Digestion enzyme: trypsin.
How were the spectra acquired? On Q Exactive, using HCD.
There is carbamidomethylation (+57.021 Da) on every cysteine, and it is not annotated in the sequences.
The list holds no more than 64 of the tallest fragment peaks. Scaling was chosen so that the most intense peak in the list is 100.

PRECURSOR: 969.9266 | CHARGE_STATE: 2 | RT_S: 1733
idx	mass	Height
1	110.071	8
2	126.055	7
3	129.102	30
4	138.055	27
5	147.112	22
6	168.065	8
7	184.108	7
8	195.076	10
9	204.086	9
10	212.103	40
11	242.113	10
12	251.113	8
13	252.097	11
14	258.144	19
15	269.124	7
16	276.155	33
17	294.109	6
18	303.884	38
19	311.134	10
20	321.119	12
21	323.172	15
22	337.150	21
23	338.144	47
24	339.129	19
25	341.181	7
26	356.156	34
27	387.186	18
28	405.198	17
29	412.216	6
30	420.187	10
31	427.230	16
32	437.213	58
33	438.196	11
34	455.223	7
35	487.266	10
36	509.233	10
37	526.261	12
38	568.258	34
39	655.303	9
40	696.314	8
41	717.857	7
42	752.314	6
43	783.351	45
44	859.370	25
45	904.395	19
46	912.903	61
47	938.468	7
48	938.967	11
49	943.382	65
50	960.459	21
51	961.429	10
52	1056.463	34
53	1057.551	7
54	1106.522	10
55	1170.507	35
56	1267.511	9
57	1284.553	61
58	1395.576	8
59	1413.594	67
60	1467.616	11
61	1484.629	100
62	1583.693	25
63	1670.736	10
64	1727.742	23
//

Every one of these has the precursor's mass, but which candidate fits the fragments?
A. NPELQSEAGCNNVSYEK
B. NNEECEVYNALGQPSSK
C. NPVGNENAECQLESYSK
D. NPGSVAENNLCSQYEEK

The answer is D.

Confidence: high, 99%
Peaks accounted for:
129.102: y1-18
147.112: y1
184.108: a2
195.076: b2-17
212.103: b2
242.113: int(PGS)
251.113: b3-18
252.097: b3-17
258.144: y2-18
269.124: b3
276.155: y2
338.144: b4-18
339.129: b4-17
341.181: int(PGSV)
356.156: b4
387.186: y3-18
405.198: y3
412.216: int(PGSVA)
427.230: a5
437.213: b5-18
438.196: b5-17
455.223: b5
509.233: b6-17
526.261: b6
568.258: y4
655.303: b7
696.314: y5
752.314: b8-17
783.351: y6
904.395: y16-17^2
912.903: y16^2
943.382: y7
1056.463: y8
1170.507: y9
1284.553: y10
1395.576: y11-18
1413.594: y11
1484.629: y12
1583.693: y13
1670.736: y14
1727.742: y15